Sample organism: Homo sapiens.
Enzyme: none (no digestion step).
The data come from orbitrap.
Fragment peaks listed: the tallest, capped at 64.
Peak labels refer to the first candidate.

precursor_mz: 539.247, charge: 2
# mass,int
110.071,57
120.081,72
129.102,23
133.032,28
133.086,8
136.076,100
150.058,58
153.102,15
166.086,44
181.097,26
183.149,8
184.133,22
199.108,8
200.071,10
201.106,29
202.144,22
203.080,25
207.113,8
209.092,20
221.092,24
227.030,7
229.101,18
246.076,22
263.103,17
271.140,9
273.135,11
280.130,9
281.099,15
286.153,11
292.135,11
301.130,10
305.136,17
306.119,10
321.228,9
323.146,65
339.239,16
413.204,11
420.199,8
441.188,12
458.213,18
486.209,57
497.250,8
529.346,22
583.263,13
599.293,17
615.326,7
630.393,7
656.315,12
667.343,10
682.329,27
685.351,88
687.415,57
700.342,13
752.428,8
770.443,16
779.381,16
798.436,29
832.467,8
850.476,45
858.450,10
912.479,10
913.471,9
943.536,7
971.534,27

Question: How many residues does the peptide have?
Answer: The peptide has 9 residues.

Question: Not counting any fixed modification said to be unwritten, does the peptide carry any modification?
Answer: No, none.

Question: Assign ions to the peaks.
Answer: {"y1 +M": 150.058, "y2 +M": 281.099, "b3 +ANH": 323.146, "b4 +Y": 486.209, "b5 +I": 599.293, "b6 +T": 700.342, "b3-H2O": 305.136, "b3-NH3": 306.119, "b6-H2O": 682.329, "b7-H2O": 779.381, "a4": 458.213, "imm. H": 110.071, "imm. Y": 136.076}

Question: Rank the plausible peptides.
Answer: ANHYITPMM, 0.99
Apparently also in the isolation window: KPISDSGINF [z=2] - y1 166.086, y2 280.130, b3 339.239, b7 685.351, b8 798.436, b9 912.479